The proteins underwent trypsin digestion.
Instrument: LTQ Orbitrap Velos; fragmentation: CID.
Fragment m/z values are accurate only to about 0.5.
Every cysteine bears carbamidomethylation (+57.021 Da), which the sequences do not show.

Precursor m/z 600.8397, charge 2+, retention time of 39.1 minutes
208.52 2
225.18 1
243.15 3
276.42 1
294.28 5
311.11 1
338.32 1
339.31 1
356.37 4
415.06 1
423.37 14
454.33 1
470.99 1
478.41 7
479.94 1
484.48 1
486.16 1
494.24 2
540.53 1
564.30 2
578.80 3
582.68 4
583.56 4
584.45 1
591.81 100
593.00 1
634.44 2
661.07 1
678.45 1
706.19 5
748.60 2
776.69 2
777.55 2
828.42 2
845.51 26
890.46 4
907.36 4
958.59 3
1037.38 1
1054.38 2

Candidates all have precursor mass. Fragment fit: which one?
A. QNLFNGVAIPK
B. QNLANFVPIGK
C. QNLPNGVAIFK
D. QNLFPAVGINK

C
b and y ion matches: 8 for A, 7 for B, 12 for C and 7 for D.

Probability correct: 0.99
Fragment matches: {"b2": 243.15, "y2": 294.28, "b3": 356.37, "y8 2+": 423.37, "y4": 478.41, "p-H2O 2+": 591.81, "y6": 634.44, "b7-NH3": 706.19, "y7": 748.60, "y8": 845.51, "b9-NH3": 890.46, "b9": 907.36, "y9": 958.59}